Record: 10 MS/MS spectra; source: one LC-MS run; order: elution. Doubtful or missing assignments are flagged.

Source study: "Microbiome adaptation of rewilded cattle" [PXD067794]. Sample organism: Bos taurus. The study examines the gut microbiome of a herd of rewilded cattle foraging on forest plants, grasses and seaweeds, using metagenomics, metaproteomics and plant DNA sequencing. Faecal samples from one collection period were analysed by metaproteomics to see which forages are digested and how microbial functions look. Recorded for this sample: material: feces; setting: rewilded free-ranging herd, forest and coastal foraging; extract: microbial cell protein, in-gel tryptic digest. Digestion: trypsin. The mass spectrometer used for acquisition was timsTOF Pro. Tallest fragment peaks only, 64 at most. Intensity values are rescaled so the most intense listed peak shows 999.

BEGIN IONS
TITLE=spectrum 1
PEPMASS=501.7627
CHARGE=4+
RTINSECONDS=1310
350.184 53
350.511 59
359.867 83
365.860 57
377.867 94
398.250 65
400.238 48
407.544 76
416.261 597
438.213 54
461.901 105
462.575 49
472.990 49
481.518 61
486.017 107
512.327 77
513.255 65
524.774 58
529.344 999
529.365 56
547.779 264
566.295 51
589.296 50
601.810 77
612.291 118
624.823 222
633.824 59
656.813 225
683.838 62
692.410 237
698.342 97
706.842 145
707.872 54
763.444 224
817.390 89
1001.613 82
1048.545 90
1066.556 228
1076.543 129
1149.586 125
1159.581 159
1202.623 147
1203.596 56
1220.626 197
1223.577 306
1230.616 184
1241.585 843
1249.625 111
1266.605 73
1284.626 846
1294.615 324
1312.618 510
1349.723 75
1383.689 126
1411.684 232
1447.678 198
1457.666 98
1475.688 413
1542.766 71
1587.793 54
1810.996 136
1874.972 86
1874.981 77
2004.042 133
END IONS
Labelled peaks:
y3-H2O: 398.250
y3: 416.261
b11(3+): 438.213
y4: 529.344
b9(2+): 547.779
b10-H2O(2+): 612.291
b11(2+): 656.813
y5: 692.410
y6: 763.444
b9-H2O: 1076.543
b10-H2O: 1223.577
b10: 1241.585
a11: 1284.626
b11-H2O: 1294.615
b11: 1312.618
b12-CH4SO: 1411.684
b12-H2O: 1457.666
b12: 1475.688
y15: 1874.981
Ranking:
1. EARPHSRPYM(ox)AYIQIR (prob. 90%)
Modifications: oxidation on M10
Elemental formula: C88H138N28O24S
Intensity explained: 60%
Protein match: Peptidase S1 domain-containing protein (LOC505658, A0AAA9TPH0)
Position in protein: 93-108
Protein's organism: Bos taurus
Residues the ladder does not order: A2-Y9, Q14-R16

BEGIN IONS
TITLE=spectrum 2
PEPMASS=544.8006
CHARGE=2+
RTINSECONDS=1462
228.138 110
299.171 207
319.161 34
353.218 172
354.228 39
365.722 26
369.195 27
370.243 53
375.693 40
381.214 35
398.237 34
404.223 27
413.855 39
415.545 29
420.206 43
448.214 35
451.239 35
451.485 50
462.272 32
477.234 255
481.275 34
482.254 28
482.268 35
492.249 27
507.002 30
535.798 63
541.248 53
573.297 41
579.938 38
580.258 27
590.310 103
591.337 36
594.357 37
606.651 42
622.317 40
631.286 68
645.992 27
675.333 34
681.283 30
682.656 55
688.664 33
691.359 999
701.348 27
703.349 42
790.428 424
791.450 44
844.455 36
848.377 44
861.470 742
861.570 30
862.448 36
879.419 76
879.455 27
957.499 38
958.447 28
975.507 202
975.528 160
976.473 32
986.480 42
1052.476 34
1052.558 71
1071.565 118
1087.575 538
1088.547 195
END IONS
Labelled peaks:
b3: 299.171
a4: 370.243
b4-NH3: 381.214
b4: 398.237
precursor-H2O(2+): 535.798
y6: 691.359
y7: 790.428
y8: 861.470
y9-H2O: 957.499
y9: 975.507
Ranking:
1. LNAVDLSTQK (prob. 90%)
Modifications: none
Elemental formula: C46H81N13O17
Intensity explained: 45%
Protein match: Olfactomedin-like protein 2B (OLFML2B, A6QLD2)
Position in protein: 660-669
Protein's organism: Bos taurus
Residues the ladder does not order: D5-K10

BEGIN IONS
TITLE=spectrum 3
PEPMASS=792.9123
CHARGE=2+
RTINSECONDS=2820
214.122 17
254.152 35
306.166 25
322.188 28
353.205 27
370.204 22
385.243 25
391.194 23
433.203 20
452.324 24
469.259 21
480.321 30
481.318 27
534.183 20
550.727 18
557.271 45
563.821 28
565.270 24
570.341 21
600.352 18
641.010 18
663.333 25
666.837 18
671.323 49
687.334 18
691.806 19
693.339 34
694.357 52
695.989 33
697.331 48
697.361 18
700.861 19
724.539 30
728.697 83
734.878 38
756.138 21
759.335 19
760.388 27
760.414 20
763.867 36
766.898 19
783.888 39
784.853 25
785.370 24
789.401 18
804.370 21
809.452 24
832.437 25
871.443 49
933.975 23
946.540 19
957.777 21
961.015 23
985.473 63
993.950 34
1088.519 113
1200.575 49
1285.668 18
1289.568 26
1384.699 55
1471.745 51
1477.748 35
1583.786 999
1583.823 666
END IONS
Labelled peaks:
b3-H2O: 254.152
y2: 322.188
b4: 385.243
y9(2+): 557.271
b6: 600.352
y5: 671.323
b7-NH3: 697.361
precursor-H2O(2+): 783.888
b8-H2O: 809.452
y7: 871.443
y8: 985.473
y10: 1200.575
y12: 1384.699
y13: 1471.745
Ranking:
1. ISAISQNLSGEYFR (prob. 90%)
Modifications: none
Elemental formula: C70H109N19O23
Intensity explained: 15%
Protein match: Sulfotransferase (SULT2B1, A1A4N6)
Position in protein: 20-33
Protein's organism: Bos taurus
Residues the ladder does not order: A3-I4, L8-S9, G10-Y12, F13-R14

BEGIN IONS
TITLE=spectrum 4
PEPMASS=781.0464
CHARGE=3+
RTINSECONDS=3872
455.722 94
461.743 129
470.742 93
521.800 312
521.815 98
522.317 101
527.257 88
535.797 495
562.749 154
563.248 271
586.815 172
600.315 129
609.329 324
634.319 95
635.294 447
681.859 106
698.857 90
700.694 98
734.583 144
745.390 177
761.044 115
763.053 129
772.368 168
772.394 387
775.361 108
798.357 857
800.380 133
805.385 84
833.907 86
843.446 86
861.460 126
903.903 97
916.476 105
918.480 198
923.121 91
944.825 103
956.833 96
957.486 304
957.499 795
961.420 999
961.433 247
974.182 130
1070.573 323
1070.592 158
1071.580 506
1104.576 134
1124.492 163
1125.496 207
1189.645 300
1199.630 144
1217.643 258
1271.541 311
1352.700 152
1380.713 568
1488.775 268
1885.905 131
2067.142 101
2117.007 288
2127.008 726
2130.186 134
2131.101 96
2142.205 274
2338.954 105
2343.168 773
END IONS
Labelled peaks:
b8-NH3(2+): 470.742
b9(2+): 535.797
y9(2+): 562.749
b10-H2O(2+): 600.315
b10(2+): 609.329
y6: 635.294
b11-H2O(2+): 681.859
b12(2+): 772.394
precursor-NH3(3+): 775.361
y7: 798.357
b8: 957.499
y8: 961.420
b9: 1070.592
y9: 1124.492
y9 isotope: 1125.496
b10-H2O: 1199.630
b10: 1217.643
y10: 1271.541
b11: 1380.713
y17: 2127.008
Ranking:
1. TLNTRIEEIFYYYDTNTGK (prob. 90%)
Modifications: none
Elemental formula: C106H157N25O35
Intensity explained: 49%
Protein match: Olfactomedin 4 (OLFM4, F1MVJ8)
Position in protein: 475-493
Protein's organism: Bos taurus
Residues the ladder does not order: T1-L2, N3-E8, D14-K19

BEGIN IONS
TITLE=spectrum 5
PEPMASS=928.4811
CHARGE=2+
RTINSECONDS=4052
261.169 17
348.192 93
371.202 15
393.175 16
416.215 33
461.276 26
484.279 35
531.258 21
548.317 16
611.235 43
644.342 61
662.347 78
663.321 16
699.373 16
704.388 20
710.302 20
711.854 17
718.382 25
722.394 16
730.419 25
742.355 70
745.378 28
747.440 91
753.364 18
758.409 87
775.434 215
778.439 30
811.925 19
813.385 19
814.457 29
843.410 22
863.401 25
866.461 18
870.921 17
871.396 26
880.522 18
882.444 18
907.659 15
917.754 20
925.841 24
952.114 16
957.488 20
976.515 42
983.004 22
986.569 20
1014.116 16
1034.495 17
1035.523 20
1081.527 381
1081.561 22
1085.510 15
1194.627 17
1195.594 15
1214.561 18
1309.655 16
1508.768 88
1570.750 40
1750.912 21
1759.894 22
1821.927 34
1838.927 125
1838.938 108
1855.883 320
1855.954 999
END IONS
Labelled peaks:
b3: 348.192
b4: 461.276
b5: 548.317
b6-H2O: 644.342
b6: 662.347
y6: 742.355
a7: 747.440
b7-NH3: 758.409
b7: 775.434
y7: 871.396
y9: 1081.527
y10: 1194.627
y13: 1508.768
precursor: 1855.954
Ranking:
1. AYLLSNIPIEGNFNYK (prob. 90%)
Modifications: none
Elemental formula: C87H130N20O25
Intensity explained: 59%
Protein match: Prolactin-inducible protein homolog (PIP, P60986)
Position in protein: 71-86
Protein's organism: Bos taurus
Residues the ladder does not order: A1-L3, P8-I9, G11-K16

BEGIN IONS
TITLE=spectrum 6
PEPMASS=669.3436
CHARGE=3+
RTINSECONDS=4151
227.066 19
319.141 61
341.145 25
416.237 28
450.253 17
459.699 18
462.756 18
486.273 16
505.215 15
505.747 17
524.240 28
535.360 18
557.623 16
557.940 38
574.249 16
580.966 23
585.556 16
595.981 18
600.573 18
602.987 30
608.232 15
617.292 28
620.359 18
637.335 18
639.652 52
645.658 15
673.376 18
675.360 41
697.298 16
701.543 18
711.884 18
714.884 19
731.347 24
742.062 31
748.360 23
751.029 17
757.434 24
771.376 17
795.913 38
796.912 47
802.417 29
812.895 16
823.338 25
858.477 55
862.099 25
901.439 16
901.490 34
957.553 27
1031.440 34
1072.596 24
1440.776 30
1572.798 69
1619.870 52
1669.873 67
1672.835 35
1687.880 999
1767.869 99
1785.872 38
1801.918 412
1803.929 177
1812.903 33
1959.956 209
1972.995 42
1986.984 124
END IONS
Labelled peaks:
b3: 319.141
internal-PQD: 341.145
internal-PQDYL: 617.292
y6: 757.434
y13(2+): 795.913
y7: 858.477
y8: 957.553
b9-H2O: 1031.440
y13-H2O: 1572.798
y14-H2O: 1669.873
y14: 1687.880
y15: 1801.918
Ranking:
1. GFNPQDYLNVTNVHLFK (prob. 90%)
Modifications: none
Elemental formula: C93H136N24O26
Intensity explained: 51%
Protein match: Coagulation factor XIII A chain (F13A1, P12260)
Position in protein: 39-55
Protein's organism: Bos taurus
Residues the ladder does not order: G1-F2, Q5-N9, N12-K17

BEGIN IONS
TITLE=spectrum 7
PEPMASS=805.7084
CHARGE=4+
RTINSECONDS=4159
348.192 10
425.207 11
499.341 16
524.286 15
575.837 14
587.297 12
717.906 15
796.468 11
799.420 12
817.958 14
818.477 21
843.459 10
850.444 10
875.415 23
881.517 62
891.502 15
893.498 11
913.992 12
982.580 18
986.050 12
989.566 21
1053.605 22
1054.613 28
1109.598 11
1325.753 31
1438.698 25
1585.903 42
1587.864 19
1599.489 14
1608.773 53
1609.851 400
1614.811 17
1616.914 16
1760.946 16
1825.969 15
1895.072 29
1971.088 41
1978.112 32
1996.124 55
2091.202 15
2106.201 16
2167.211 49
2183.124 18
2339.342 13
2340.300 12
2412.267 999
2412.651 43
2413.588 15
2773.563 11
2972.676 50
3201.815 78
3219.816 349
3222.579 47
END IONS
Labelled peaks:
b3: 348.192
y4: 499.341
b10(2+): 575.837
b13(2+): 717.906
b15(2+): 817.958
y8: 881.517
b16(2+): 891.502
y16(2+): 893.498
y9: 982.580
y18(2+): 986.050
b18-H2O(2+): 989.566
b9: 1053.605
b9 isotope: 1054.613
y12: 1325.753
y14: 1585.903
b15-H2O: 1616.914
b17: 1895.072
y18: 1971.088
b18-H2O: 1978.112
b18: 1996.124
b19-H2O: 2091.202
y20: 2167.211
b21: 2339.342
y25: 2773.563
precursor: 3219.816
Ranking:
1. VFTVDHKLLPVGQTVFITIETPDGIPVKR (prob. 90%)
Modifications: none
Elemental formula: C150H243N37O41
Intensity explained: 32%
Protein match: Complement C3 (C3, Q2UVX4)
Position in protein: 148-176
Protein's organism: Bos taurus
Residues the ladder does not order: V1-T3, D5-L9, G12-Q13, T14-V15, I19-E20, P22-I25, P26-R29
Looks chimeric with: TKLEDHLEGIINIFHQYSVR (3+), giving y4 524.286, b15 1760.946, y15 1825.969, y18 2183.124

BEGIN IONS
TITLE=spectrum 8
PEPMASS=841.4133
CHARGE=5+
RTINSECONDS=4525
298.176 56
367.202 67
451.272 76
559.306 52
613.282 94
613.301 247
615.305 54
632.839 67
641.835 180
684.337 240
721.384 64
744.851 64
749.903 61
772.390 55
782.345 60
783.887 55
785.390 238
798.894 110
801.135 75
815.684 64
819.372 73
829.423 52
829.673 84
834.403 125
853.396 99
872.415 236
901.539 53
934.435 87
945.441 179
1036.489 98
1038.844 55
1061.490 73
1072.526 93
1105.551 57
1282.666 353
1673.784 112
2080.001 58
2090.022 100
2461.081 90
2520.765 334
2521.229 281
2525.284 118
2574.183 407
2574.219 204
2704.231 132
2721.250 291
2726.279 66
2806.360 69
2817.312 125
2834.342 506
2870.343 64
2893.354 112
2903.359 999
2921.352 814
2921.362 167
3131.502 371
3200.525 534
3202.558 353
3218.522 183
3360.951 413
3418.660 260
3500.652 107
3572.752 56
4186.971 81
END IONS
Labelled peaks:
internal-LSP: 298.176
y5: 613.301
y12-H2O(2+): 632.839
y12(2+): 641.835
y6: 684.337
y7-CH4SO: 721.384
b13(2+): 744.851
b8-H2O: 782.345
y7: 785.390
y8: 872.415
b17(2+): 945.441
y10: 1072.526
y12: 1282.666
b22: 2461.081
b23: 2574.183
b24-NH3: 2704.231
b24: 2721.250
b25-NH3: 2817.312
b25: 2834.342
a26: 2893.354
b26-H2O: 2903.359
b26: 2921.362
b28: 3131.502
b29-H2O: 3200.525
b29: 3218.522
b31: 3418.660
b33-H2O: 3572.752
Ranking:
1. ANSHFATAFYQHLADSKNNNDNIFLSPLSISTAFAM(ox)TK (prob. 90%)
Modifications: oxidation on M36
Elemental formula: C187H280N50O59S
Intensity explained: 57%
Protein match: Antithrombin-III (SERPINC1, P41361)
Position in protein: 87-124
Protein's organism: Bos taurus
Residues the ladder does not order: A1-L13, A14-K17, N18-N22, P27-L28, F34-K38

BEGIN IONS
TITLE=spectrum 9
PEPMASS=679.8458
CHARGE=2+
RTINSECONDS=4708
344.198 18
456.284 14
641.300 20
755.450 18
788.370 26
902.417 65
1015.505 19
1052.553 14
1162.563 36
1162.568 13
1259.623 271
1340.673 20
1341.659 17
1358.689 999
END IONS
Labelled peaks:
b3: 344.198
y7: 788.370
y9: 1015.505
y11: 1259.623
precursor: 1358.689
Ranking:
1. VLMNLQNNEAGR (prob. 90%)
Modifications: none
Elemental formula: C55H95N19O19S
Intensity explained: 86%
Protein match: Protein Wnt (WNT5B, A0AAA9TGT5)
Position in protein: 277-288
Protein's organism: Bos taurus
Residues the ladder does not order: L2-M3, N4-L5, Q6-R12

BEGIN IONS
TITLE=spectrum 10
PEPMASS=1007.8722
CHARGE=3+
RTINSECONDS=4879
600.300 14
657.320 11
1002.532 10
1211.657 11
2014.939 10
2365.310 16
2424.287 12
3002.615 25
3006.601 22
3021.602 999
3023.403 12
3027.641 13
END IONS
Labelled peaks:
b6: 600.300
b7: 657.320
y22(2+): 1211.657
y21: 2365.310
precursor: 3021.602
Ranking:
1. NPSTSLGPTLEPEEVVNKLIDGILTEQK (prob. 60%)
2. something unlisted (prob. 40%)